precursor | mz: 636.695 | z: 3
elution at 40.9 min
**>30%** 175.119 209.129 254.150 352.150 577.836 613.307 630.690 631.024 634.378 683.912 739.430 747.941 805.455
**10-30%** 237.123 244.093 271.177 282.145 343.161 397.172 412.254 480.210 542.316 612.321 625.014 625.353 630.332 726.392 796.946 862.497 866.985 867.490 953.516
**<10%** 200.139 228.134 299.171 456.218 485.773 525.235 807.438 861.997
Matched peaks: 175.119: y1, 200.139: internal QV-CO, 228.134: internal QV, 244.093: internal DQ, 271.177: a2, 282.145: b2-NH3, 299.171: b2, 343.161: internal DQV, 397.172: b3-NH3, 412.254: internal QVIA, 456.218: internal PSRD, 485.773: y8++, 525.235: b4-NH3, 542.316: y9++, 577.836: y10++, 612.321: y5-H2O, 613.307: y5-NH3, 630.332: y5, 630.690: parent-H2O+++, 631.024: parent-NH3+++, 634.378: y11++, 683.912: y12++, 726.392: y6-NH3, 739.430: y13-NH3++, 747.941: y13++, 796.946: y14-NH3++, 805.455: y14++, 807.438: b7-H2O, 861.997: y15++, 862.497: y15++ 13C, 953.516: y8-NH3
Peptide call: (cam)-QLDQVIAINLLPSRDR
Match probability: 50%
Observed mass: 1907.063 Da

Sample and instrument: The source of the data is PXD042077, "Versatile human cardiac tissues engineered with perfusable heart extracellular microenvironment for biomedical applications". The sample material stems from Sus scrofa domesticus. Digestion of the proteins employed trypsin. Measured on Q Exactive HF (HCD).